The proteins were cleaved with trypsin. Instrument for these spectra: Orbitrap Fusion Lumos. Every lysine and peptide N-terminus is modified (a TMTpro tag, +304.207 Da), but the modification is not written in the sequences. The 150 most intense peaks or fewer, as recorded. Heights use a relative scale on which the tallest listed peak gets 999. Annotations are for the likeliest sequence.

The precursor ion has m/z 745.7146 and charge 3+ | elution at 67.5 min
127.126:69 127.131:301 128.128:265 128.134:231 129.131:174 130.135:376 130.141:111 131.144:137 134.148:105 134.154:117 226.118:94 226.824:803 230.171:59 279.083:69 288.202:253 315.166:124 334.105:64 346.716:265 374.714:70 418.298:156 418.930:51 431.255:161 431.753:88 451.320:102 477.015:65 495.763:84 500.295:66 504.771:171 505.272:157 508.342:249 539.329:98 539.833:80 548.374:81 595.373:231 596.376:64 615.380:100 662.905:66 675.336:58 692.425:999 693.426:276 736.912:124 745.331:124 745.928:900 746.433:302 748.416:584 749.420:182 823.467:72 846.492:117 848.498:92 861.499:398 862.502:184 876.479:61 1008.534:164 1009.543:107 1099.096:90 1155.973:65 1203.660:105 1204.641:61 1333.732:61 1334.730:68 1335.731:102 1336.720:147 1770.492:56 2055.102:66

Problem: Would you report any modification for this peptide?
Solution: Yes, as follows: oxidation on M7.

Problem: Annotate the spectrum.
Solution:
451.320,y1 +K
508.342,y2 +G
595.373,y3 +S
692.425,y4 +P
346.716,y4^2
823.467,y5 +M
418.298,b1 +I
748.416,b5
861.499,b6 +I
1008.534,b7 +M(ox)
615.380,b4-H2O
279.083,int M(ox)M
334.105,int MSD
127.126,reporter ion
127.131,reporter ion
128.128,reporter ion
128.134,reporter ion
129.131,reporter ion
130.135,reporter ion
130.141,reporter ion
131.144,reporter ion
134.148,reporter ion
134.154,reporter ion
596.376,y3+i
693.426,y4+i
749.420,b5+i
862.502,b6+i
1009.543,b7+i

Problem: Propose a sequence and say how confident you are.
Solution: IAGSDIM(ox)MSDAMPSGK
How sure: 0.99
Close rivals: nothing close

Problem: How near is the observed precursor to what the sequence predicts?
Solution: -1.0 ppm, based on a calculated m/z of 745.7153.

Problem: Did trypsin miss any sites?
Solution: No missed sites.

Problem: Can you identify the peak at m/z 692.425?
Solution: m/z 692.425 is identified as y4, representing the last 4 residues (PSGK), charge 1+.

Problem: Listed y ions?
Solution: y1, y2, y3, y4 and y5.